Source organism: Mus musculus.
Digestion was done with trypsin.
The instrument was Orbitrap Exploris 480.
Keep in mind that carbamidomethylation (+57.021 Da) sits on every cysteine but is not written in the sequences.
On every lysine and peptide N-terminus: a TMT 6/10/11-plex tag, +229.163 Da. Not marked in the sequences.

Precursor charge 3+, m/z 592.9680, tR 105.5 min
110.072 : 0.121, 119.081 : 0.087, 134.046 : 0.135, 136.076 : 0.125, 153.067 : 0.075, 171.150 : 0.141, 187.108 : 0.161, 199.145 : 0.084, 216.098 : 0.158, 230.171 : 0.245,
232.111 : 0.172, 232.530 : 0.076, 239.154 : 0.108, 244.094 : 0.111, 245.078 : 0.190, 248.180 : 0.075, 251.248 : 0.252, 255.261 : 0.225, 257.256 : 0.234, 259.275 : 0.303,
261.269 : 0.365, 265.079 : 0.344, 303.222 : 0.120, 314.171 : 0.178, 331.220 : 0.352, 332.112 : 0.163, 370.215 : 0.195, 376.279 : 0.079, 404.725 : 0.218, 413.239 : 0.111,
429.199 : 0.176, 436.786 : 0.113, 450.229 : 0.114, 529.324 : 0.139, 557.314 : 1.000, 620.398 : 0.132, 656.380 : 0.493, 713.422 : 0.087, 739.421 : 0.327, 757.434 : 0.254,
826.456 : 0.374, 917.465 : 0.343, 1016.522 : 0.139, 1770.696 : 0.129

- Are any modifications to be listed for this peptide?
  Modifications to report: none.

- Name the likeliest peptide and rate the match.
  TPEVTCVVVDVSQD (very high, 99%)

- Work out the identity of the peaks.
  134.046 = y1, 171.150 = internal VV-CO, 187.108 = internal VS, 199.145 = internal VV, 216.098 = internal SQ, 230.171 = tag ion, 244.094 = y2-H2O, 245.078 = y2-NH3, 303.222 = a1, 314.171 = internal VVD, 331.220 = b1, 332.112 = y3-NH3, 413.239 = internal VVVD, 529.324 = a3, 557.314 = b3, 656.380 = b4, 739.421 = b5-H2O, 757.434 = b5, 917.465 = b6

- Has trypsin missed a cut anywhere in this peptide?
  No, none.

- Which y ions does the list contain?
  y1.

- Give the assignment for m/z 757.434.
  m/z 757.434 represents b5, namely the first 5 residues (TPEVT), charge 1+.

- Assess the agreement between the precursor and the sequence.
  From the calculated m/z, 592.9678, an error of +0.4 ppm follows.